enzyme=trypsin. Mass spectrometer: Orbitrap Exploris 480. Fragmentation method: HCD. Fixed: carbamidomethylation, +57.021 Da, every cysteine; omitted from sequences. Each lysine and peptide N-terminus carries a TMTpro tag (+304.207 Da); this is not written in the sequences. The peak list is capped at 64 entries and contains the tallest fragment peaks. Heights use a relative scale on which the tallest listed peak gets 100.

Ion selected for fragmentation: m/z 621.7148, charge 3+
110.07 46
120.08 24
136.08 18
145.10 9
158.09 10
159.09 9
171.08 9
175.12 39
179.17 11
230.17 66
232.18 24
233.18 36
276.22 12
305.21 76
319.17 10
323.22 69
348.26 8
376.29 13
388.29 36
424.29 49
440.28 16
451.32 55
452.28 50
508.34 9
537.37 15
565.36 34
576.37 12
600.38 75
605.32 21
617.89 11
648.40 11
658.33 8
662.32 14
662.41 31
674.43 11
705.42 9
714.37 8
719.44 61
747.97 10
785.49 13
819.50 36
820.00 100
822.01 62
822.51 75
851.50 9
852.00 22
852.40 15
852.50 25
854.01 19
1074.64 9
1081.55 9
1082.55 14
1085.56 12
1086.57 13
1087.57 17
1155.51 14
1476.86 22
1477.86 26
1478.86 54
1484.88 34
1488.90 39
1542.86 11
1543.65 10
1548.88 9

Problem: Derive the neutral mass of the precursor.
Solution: Evaluating 3 × (m/z − 1.00728) gives 1862.123 Da.

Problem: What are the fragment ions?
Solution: 451.32 -> y1 +K; 662.41 -> y3 +PN; 719.44 -> y4 +G; 576.37 -> y5^2 +K; 452.28 -> b1 +F; 565.36 -> b2 +L; 648.40 -> b3-CH4SO; 424.29 -> a1; 537.37 -> a2; 600.38 -> parent-CH4SO^3; 120.08 -> Imm-F; 305.21 -> cleaved tag

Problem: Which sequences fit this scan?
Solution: FLM[+15.9949]KGPNK
Assignment confidence: very high

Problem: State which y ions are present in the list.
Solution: y1, y3, y4 and y5.

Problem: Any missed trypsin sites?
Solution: Missed cleavage count: 1; located after K4.

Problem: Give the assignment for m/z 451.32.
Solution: The signal at m/z 451.32 corresponds to y1, namely the last residue (K), charge 1+.